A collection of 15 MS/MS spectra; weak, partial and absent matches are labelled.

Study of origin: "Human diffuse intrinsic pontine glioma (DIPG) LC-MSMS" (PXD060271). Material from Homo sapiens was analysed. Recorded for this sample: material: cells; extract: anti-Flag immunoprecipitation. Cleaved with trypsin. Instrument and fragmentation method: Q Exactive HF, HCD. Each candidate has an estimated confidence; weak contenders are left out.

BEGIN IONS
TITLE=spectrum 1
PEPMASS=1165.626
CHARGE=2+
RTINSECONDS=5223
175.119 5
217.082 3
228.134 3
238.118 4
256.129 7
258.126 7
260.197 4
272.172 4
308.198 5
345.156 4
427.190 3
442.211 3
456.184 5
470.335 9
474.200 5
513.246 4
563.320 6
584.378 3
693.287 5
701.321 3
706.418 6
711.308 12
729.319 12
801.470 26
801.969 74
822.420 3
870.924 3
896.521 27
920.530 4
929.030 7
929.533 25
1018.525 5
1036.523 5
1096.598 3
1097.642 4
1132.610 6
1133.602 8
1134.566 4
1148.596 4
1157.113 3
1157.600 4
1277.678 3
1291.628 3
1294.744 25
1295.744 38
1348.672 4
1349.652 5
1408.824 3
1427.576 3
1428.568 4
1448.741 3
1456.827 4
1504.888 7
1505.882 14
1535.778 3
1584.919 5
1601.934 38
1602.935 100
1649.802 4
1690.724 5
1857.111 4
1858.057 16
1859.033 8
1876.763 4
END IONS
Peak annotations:
260.197  y2
470.335  y4
584.378  y5
896.521  y8
1294.744  y12
1504.888  y14
1601.934  y15
801.470  y15^2
929.030  y18^2
258.126  b2
345.156  b3
474.200  b4
729.319  b7
1036.523  b10
1584.919  y15-17
456.184  b4-18
711.308  b7-18
1157.113  p-17^2
238.118  internal-PGT-18
256.129  internal-PGT
308.198  internal-PPL
563.320  internal-PGTPPL
1295.744  y12 isotope
Best hit: WASEPGTPPLPTSLPSQNPILK
Confidence: 0.90
Source protein: Serrate RNA effector molecule homolog (SRRT, Q9BXP5)
Cleavage: one end was not made by the enzyme
Order not fixed by the main ion series: W1-A2, P5-T7, P9-L10, P11-L14, P15-Q17, P19-I20, L21-K22

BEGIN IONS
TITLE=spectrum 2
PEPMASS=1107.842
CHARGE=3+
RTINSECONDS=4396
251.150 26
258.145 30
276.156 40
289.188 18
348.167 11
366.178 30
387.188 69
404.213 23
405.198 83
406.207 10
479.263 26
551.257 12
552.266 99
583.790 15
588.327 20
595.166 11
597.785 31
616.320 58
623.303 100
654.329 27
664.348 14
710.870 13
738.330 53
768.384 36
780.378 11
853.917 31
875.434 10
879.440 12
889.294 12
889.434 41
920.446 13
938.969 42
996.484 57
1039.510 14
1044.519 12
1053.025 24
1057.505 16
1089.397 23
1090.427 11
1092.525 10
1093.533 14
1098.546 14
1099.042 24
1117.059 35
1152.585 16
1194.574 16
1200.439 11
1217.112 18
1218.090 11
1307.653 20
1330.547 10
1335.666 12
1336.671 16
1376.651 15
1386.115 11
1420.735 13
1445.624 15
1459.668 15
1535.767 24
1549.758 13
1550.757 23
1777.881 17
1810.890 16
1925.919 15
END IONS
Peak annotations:
276.156  y2
405.198  y3
552.266  y4
623.303  y5
738.330  y6
1089.397  y9
1330.547  y11
251.150  b2
366.178  b3
479.263  b4
616.320  b5
1057.505  b9
1194.574  b10
597.785  b10^2
1307.653  b11
654.329  b11^2
1420.735  b12
710.870  b12^2
1535.767  b13
768.384  b13^2
853.917  b15^2
889.434  b16^2
938.969  b17^2
996.484  b18^2
1053.025  b19^2
1117.059  b20^2
258.145  y2-18
387.188  y3-18
1200.439  y10-17
348.167  b3-18
1044.519  b19-17^2
588.327  a5
Best hit: HIDIHPENTHILDGNAVDLQAEC[Trioxidation]DAFEEK
Confidence: 0.90
Source protein: Glucosamine-6-phosphate deaminase 1 (GNPDA1, P46926)
Order not fixed by the main ion series: H1-I2, P6-T9, G14-N15, A21-C23, E28-K29

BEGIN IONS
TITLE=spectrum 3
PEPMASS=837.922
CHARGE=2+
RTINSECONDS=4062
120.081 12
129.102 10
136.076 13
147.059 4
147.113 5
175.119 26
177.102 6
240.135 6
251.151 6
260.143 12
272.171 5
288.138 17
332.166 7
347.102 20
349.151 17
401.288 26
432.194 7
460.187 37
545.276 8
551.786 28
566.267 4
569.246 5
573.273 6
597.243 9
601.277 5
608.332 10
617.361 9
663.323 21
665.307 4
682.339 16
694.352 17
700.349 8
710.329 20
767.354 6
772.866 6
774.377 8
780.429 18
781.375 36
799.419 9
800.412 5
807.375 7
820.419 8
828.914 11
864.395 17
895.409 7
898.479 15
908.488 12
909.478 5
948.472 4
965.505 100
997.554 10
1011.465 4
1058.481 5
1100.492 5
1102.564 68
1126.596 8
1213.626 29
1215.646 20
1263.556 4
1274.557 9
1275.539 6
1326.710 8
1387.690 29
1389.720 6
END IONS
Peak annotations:
175.119  y1
401.288  y3
617.361  y5
780.429  y6
908.488  y7
965.505  y8
1102.564  y9
551.786  y9^2
1215.646  y10
608.332  y10^2
1387.690  y12
694.352  y12^2
781.375  y13^2
288.138  b2
460.187  b4
573.273  b5
710.329  b6
767.354  b7
895.409  b8
1058.481  b9
1274.557  b11
948.472  y8-17
772.866  y13-17^2
260.143  a2
432.194  a4
545.276  a5
682.339  a6
828.914  p-18^2
251.151  internal-IH
347.102  internal-C[Propionamide]GD
349.151  internal-GQY
136.076  imm. Y
Best hit: IC[Propionamide]GDIHGQYTDLLR
Confidence: 0.90
Source protein: Serine/threonine-protein phosphatase PP1-beta catalytic subunit (PPP1CB, P62140)
Order not fixed by the main ion series: G3-D4, T10-D11

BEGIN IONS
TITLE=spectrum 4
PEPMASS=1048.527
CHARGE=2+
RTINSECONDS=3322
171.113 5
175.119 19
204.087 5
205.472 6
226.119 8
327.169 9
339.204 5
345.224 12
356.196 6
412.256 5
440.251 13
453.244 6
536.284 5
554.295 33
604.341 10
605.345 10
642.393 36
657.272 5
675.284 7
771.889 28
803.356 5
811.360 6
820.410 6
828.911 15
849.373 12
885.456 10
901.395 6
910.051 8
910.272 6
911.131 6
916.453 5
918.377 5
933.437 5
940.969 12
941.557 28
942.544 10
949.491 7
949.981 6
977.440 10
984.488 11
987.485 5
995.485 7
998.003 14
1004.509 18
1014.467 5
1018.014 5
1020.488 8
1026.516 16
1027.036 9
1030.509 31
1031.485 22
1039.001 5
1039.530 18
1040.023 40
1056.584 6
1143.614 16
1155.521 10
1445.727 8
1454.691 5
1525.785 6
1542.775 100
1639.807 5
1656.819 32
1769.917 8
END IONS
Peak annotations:
175.119  y1
345.224  y3
642.393  y6
941.557  y9
1056.584  y10
1143.614  y11
1445.727  y13
1542.775  y14
771.889  y14^2
1656.819  y15
828.911  y15^2
1769.917  y16
885.456  y16^2
949.491  y17^2
998.003  y18^2
327.169  b3
440.251  b4
554.295  b5
1155.521  b10
1454.691  b13
1639.807  y15-17
820.410  y15-17^2
940.969  y17-17^2
536.284  b5-18
171.113  a2
412.256  a4
1039.530  p-18^2
1040.023  p-17^2
226.119  internal-PQ
339.204  internal-PQL
356.196  internal-QLN
453.244  internal-PQLN
Best hit: TPQLNPC[Propionamide]QSDGNKPTVGIR
Confidence: 0.75
Other possibilities: other 0.25

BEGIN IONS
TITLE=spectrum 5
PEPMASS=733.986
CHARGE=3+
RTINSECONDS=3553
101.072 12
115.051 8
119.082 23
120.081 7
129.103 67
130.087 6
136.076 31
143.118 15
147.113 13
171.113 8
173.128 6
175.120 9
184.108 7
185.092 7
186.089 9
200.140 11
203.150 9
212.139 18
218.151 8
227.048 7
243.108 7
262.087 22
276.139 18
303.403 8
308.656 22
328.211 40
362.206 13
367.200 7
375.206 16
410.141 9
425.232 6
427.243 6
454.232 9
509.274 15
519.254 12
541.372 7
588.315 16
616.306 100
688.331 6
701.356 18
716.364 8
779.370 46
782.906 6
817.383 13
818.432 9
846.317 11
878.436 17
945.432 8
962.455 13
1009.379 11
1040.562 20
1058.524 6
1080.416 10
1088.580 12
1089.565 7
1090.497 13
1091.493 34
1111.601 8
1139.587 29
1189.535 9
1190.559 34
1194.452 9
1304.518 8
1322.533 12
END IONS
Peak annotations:
175.120  y1
519.254  y5
616.306  y6
308.656  y6^2
779.370  y7
878.436  y8
846.317  b6
1009.379  b7
1080.416  b8
1194.452  b10
1322.533  b11
1304.518  b11-18
186.089  internal-AGG
243.108  internal-GGQ
101.072  imm. Q
120.081  imm. F
136.076  imm. Y
Best hit: E[Methyl]EEC[Carbamidomethyl]HFYAGGQVYPGEASR
Confidence: 0.30
Other possibilities: EE[Methyl]EC[Carbamidomethyl]HFYAGGQVYPGEASR 0.30; EEE[Methyl]C[Carbamidomethyl]HFYAGGQVYPGEASR 0.30
Source protein: Peroxiredoxin-4 (PRDX4, Q13162)

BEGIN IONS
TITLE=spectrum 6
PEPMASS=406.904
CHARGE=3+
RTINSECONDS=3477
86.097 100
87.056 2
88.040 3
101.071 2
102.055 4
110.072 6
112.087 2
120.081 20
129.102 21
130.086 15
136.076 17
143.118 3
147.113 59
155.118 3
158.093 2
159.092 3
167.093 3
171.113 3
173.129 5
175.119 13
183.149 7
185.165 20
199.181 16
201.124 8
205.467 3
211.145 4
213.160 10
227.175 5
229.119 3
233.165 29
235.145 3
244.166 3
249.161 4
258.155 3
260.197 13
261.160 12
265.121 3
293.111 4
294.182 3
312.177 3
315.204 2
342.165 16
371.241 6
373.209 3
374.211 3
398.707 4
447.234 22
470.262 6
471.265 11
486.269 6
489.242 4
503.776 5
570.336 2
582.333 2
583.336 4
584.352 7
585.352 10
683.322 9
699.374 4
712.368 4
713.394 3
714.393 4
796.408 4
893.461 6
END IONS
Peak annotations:
175.119  y1
489.242  y4
683.322  y5
342.165  y5^2
796.408  y6
398.707  y6^2
893.461  y7
447.234  y7^2
503.776  y8^2
213.160  b2
158.093  y1-17
185.165  a2
86.097  imm. L/I
87.056  imm. N
102.055  imm. E
110.072  imm. H
112.087  imm. R-17
Best hit: VLIPIH[Carbamidomethyl]EANR
Confidence: 0.75
Other possibilities: other 0.25

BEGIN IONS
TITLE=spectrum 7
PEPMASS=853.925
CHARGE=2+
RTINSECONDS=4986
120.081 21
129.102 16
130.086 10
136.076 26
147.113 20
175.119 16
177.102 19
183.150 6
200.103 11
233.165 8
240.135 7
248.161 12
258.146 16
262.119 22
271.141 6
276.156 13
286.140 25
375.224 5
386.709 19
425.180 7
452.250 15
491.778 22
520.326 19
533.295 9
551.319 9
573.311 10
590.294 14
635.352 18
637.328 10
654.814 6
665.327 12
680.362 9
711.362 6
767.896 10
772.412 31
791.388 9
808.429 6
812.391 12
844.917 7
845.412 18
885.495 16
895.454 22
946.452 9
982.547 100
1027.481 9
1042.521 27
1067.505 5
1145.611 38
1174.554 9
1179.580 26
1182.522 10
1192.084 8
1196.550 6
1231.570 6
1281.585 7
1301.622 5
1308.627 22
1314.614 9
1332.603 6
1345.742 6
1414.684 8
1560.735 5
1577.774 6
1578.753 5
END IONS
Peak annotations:
147.113  y1
276.156  y2
375.224  y3
533.295  y5
680.362  y6
808.429  y7
895.454  y8
1042.521  y9
1179.580  y10
590.294  y10^2
1308.627  y11
654.814  y11^2
711.362  y12^2
767.896  y13^2
286.140  b3
665.327  b6
812.391  b7
1027.481  b9
1174.554  b10
1231.570  b11
1560.735  b14
129.102  y1-18
130.086  y1-17
791.388  y7-17
1314.614  b12-18
258.146  a3
637.328  a6
844.917  p-18^2
845.412  p-17^2
120.081  imm. F
Best hit: GDLIEHFSQFGTVEK
Confidence: 0.99
Source protein: Heterogeneous nuclear ribonucleoprotein A0 (HNRNPA0, Q13151)
Cleavage: one end was not made by the enzyme
Order not fixed by the main ion series: G1-D2

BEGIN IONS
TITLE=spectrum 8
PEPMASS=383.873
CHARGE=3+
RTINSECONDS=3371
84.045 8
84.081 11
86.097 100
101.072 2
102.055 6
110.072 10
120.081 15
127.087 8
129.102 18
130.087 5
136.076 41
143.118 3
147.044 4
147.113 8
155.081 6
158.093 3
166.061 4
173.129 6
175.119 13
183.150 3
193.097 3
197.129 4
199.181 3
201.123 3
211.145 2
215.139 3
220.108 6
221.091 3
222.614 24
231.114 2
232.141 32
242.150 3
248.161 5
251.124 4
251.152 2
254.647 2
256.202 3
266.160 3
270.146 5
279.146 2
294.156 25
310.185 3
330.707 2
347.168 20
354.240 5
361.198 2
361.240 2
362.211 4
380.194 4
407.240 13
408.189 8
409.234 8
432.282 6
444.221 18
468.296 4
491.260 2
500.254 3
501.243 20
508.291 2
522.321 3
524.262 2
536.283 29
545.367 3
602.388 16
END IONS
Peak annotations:
175.119  y1
232.141  y2
347.168  y3
444.221  y4
222.614  y4^2
501.243  y5
251.124  y5^2
294.156  b2
407.240  b3
536.283  b4
158.093  y1-17
129.102  a1
266.160  a2
508.291  a4
127.087  internal-GP-28
155.081  internal-GP
251.152  internal-HI
380.194  internal-HIE
84.045  imm. E-18
86.097  imm. L/I
102.055  imm. E
110.072  imm. H
Best hit: [Carbamidomethyl]-VHIEIGPDGR
Confidence: 0.50
Other possibilities: VH[Carbamidomethyl]IEIGPDGR 0.25; other 0.25

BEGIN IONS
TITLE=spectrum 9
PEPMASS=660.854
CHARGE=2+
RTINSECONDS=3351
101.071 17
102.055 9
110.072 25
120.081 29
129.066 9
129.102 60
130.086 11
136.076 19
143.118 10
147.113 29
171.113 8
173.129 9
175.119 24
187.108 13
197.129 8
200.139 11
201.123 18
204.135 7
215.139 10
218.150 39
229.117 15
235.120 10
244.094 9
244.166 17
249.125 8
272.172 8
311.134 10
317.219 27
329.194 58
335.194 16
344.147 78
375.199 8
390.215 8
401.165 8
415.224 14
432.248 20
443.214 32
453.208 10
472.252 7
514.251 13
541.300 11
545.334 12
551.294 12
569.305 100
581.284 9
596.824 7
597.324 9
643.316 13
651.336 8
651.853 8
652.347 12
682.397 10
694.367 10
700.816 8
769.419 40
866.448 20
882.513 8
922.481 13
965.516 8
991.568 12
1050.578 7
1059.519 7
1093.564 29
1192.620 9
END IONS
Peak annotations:
147.113  y1
335.194  y3
472.252  y4
569.305  y5
682.397  y6
769.419  y7
882.513  y8
1093.564  y11
1192.620  y12
596.824  y12^2
129.066  b2
129.102  y1-18
130.086  y1-17
551.294  y5-18
101.071  a2
200.139  a3
651.853  p-18^2
652.347  p-17^2
311.134  internal-VD[Dehydrated]GG
110.072  imm. H
597.324  y12^2 isotope
Best hit: GAVD[Dehydrated]GGLSIPHSTK
Confidence: 0.85
Other possibilities: other 0.15
Source protein: Large ribosomal subunit protein uL18 (RPL5, P46777)
Order not fixed by the main ion series: G1-A2, D4-G6, S12-T13

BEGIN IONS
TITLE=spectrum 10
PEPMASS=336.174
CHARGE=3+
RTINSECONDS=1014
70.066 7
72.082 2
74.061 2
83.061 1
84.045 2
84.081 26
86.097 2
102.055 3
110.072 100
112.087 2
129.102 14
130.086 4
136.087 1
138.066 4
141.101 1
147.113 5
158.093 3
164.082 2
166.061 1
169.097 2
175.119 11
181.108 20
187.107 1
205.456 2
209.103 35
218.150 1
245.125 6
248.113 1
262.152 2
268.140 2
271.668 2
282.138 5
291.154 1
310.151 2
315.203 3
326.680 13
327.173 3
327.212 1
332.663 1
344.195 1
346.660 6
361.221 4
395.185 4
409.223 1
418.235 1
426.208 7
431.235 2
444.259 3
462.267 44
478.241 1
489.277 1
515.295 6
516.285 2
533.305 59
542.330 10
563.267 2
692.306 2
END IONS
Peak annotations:
147.113  y1
74.061  y1^2
218.150  y2
315.203  y3
291.154  y5^2
426.208  b4
563.267  b5
282.138  b5^2
692.306  b6
346.660  b6^2
395.185  b7^2
129.102  y1-18
130.086  y1-17
70.066  imm. P
84.081  imm. K-17
110.072  imm. H
112.087  imm. R-17
Best hit: RGPDHQ[Deamidated]PAK
Confidence: 0.50
Other possibilities: other 0.50

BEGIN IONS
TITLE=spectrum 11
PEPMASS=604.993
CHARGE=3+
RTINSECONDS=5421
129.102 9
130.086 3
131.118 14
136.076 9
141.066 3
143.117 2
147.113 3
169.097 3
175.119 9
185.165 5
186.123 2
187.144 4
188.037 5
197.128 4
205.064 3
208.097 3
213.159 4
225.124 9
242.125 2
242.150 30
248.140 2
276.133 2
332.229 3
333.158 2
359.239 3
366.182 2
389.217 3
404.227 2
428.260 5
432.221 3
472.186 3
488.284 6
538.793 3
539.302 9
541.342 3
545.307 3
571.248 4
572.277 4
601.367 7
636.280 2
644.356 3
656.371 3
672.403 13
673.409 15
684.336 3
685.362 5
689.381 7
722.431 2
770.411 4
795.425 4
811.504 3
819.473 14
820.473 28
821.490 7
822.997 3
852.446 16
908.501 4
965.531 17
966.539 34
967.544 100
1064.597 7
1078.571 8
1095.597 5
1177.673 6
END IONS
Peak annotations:
147.113  y1
332.229  y2
689.381  y5
852.446  y6
965.531  y7
1064.597  y8
1177.673  y9
205.064  b2
636.280  b7
129.102  y1-18
130.086  y1-17
141.066  b2-64
685.362  b8-64
136.076  imm. Y
Best hit: GM[Oxidation]GGAFVLVLYDEIK[Carbamidomethyl]K
Confidence: 0.35
Other possibilities: GM[Oxidation]GGAFVLVLYDELK[Carbamidomethyl]K 0.35; other 0.30

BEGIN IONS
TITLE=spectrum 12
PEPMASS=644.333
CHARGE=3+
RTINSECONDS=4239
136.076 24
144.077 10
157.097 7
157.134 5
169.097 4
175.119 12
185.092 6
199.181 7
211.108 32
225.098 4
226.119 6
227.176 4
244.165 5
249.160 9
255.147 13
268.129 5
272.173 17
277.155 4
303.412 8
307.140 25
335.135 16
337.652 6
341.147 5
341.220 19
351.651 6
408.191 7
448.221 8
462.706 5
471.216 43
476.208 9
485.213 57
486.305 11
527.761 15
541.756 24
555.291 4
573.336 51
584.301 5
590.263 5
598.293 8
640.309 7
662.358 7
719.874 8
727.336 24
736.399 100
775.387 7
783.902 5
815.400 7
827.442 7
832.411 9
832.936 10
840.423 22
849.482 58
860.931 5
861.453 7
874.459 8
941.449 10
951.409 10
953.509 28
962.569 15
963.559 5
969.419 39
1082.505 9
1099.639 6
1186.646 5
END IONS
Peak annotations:
175.119  y1
272.173  y2
486.305  y4
573.336  y5
736.399  y6
849.482  y7
962.569  y8
1099.639  y9
1186.646  y10
662.358  y11^2
719.874  y12^2
783.902  y13^2
555.291  y14^3
860.931  y15^2
211.108  b2
268.129  b3
969.419  b9
485.213  b9^2
1082.505  b10
541.756  b10^2
598.293  b11^2
255.147  y2-17
775.387  y13-17^2
476.208  b5-17
590.263  b6-18
951.409  b9-18
199.181  internal-LL-28
225.098  internal-HS
226.119  internal-PQ
227.176  internal-LL
249.160  internal-LY-28
277.155  internal-LY
341.147  internal-PQD
136.076  imm. Y
Best hit: LN[Ammonia-loss]GPQDHSHLLYSTIPR
Confidence: 0.70
Other possibilities: other 0.30

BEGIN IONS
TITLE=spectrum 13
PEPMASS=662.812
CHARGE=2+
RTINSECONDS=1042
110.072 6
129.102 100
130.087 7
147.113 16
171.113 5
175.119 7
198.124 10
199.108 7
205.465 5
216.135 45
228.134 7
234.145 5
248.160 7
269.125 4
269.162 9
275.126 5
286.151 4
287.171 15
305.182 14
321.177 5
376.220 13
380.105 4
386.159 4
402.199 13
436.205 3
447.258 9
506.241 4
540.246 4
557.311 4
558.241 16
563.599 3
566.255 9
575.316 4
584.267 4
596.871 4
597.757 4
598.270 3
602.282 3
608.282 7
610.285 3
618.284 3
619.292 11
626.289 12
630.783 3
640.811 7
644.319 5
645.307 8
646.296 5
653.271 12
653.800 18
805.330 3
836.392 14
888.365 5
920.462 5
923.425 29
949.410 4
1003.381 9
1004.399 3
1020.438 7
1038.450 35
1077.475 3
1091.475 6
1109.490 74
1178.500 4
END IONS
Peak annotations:
147.113  y1
248.160  y2
305.182  y3
376.220  y4
447.258  y5
575.316  y6
836.392  y8
923.425  y9
1038.450  y10
1109.490  y11
619.292  y12^2
216.135  b2
287.171  b3
402.199  b4
949.410  b9
1020.438  b10
1077.475  b11
1178.500  b12
129.102  y1-18
130.087  y1-17
557.311  y6-18
1091.475  y11-18
610.285  y12-18^2
198.124  b2-18
199.108  b2-17
269.162  b3-18
653.800  p-18^2
Best hit: SKADSC[Propionamide]SQAAGTK
Confidence: 0.75
Other possibilities: other 0.25

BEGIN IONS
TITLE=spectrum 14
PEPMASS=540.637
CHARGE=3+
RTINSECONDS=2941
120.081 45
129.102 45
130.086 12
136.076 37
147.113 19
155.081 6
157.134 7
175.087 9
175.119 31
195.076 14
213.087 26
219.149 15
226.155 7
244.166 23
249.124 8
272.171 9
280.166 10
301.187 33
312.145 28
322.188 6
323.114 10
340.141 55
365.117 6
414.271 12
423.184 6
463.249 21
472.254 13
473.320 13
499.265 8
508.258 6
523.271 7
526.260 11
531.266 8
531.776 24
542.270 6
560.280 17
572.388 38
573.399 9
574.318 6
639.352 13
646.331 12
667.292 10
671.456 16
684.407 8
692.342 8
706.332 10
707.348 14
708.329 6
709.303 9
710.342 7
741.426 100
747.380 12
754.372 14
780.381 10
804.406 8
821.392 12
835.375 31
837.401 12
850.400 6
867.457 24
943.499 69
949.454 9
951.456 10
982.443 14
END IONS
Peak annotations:
175.119  y1
473.320  y3
572.388  y4
671.456  y5
560.280  b5
707.348  b6
821.392  b7
949.454  b8
542.270  b5-18
120.081  imm. F
Best hit: RTNSTFNQVVLK[Carbamidomethyl]R
Confidence: 0.75
Other possibilities: other 0.25

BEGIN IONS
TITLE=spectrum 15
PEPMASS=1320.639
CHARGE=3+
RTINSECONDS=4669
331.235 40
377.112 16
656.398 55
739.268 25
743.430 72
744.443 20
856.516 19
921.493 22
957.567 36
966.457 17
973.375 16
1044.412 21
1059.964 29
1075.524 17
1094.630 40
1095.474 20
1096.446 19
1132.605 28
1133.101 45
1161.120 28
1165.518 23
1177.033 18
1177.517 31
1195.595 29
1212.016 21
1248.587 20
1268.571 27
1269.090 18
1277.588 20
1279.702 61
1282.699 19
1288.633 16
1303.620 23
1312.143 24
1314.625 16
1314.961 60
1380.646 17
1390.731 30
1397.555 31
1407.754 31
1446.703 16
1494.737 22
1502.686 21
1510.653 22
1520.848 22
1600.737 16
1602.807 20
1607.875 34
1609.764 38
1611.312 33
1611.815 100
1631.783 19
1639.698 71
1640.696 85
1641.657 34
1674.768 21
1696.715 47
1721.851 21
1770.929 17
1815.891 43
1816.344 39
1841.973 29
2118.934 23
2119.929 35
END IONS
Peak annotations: no ion series assigned
Best hit: no peptide assigned